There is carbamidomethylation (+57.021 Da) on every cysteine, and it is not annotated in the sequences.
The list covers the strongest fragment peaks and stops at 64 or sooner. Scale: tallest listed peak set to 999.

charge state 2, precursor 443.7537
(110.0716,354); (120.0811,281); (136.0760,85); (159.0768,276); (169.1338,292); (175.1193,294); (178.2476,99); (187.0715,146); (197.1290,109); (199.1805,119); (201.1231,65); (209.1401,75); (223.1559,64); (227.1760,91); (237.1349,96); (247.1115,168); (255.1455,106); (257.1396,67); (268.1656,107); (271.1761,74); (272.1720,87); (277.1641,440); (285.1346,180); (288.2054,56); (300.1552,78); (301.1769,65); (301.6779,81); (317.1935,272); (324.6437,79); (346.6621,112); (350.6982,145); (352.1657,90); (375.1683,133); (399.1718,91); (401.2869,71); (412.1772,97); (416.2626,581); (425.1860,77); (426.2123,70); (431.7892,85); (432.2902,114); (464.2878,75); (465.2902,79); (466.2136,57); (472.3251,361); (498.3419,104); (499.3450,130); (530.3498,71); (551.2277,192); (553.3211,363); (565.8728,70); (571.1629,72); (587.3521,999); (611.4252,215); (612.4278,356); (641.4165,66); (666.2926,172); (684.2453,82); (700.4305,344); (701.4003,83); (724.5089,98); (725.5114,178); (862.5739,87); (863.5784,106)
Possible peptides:
1) DAIDAIIR: almost certain, 99%
Mods: none
Formula: C38H67N11O13
Precursor error: +1.0 ppm
Protein: Transcription antitermination protein NusB (nusB, Q2RIA9)
Position in protein: 57-64
Taxon: Moorella thermoacetica
Neutral mass: 885.493 Da
Order not fixed by the main ion series: D1-A2
Annotation:
159.0768,a2
175.1193,y1
187.0715,b2
271.1761,y2-NH3
288.2054,y2
300.1552,b3
401.2869,y3
472.3251,y4
587.3521,y5
700.4305,y6

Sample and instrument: Biological source: Moorella thermoacetica ATCC 39073. Conditions of this sample: strain: ATCC 39073. Digestion enzyme: trypsin. The fragmentation method was HCD, and the measurements were made on Orbitrap Fusion Lumos.